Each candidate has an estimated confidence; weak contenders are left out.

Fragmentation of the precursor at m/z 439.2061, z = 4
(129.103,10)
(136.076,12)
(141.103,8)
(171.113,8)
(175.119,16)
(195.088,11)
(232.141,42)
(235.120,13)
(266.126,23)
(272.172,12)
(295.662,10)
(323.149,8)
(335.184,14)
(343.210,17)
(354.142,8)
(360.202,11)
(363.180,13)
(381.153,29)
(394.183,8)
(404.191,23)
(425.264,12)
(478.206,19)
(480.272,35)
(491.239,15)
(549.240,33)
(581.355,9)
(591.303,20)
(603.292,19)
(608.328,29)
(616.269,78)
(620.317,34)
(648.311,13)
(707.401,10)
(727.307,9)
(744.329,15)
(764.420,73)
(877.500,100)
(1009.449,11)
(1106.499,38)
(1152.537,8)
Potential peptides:
1. APHQDVPAGHQPDGDGR (almost certain)
Elemental formula: C72H108N26O26
Theoretical neutral mass: 1752.7928 Da
Cleavages seen: 8 of 16
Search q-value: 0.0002
From protein: Potassium-transporting ATPase ATP-binding subunit (kdpB1, A0ABY3YXL4)
Position in protein: 9-25
Species: Streptomyces rimosus
Labelled peaks: 175.12 (y1), 232.14 (y2), 404.19 (y4), 616.27 (y6), 744.33 (y7), 1009.45 (y10), 1106.50 (y11), 603.29 (y12++), 549.24 (b5), 648.31 (b6), 727.31 (y7-NH3), 141.10 (a2), 620.32 (a6), 266.13 (internal AGH), 323.15 (internal GHQ), 363.18 (internal PHQ), 381.15 (internal HQD), 394.18 (internal AGHQ), 478.21 (internal PHQD), 491.24 (internal PAGHQ)

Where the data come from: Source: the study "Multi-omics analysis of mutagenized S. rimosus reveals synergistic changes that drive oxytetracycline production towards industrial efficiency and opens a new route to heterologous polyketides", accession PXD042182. The sample analysed here came from Streptomyces rimosus subsp. rimosus. Experimental condition: material: cells. enzyme=trypsin. Instrument of acquisition: Q Exactive HF. Fragments with a clear isotope pattern were recalculated as singly charged ions.